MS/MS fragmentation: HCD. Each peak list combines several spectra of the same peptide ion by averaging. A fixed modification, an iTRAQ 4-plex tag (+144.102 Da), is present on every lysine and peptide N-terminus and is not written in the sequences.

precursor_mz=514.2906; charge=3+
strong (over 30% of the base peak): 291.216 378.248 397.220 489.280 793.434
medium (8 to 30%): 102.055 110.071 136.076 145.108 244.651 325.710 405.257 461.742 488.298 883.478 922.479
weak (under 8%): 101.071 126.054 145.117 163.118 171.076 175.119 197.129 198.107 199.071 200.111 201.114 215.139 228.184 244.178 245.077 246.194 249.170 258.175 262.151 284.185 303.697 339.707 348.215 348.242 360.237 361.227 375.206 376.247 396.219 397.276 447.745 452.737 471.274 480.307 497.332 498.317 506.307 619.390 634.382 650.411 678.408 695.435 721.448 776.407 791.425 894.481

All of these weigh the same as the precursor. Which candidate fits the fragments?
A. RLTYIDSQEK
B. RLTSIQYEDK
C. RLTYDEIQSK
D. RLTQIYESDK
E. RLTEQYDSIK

The answer is C, RLTYDEIQSK.

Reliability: 99%
Matched peaks: 397.22 b5^2 | 378.25 y2 | 489.28 y3-NH3 | 291.22 y1 | 793.43 b5 | 136.08 imm. Y | 488.30 y3-H2O | 922.48 b6 | 461.74 b6^2 | 145.11 cleaved tag | 244.65 y3-H2O^2 | 102.06 imm. E | 506.31 y3 | 776.41 b5-NH3 | 650.41 a4 | 894.48 a6 | 678.41 b4 | 498.32 b3-NH3 | 101.07 imm. Q | 197.13 internal-LT-H2O | 339.71 b4^2 | 360.24 y2-H2O | 258.18 b3^2 | 452.74 b6-H2O^2 | 249.17 b3-H2O^2 | 619.39 y4 | 245.08 internal-DE | 497.33 b3-H2O | 215.14 internal-LT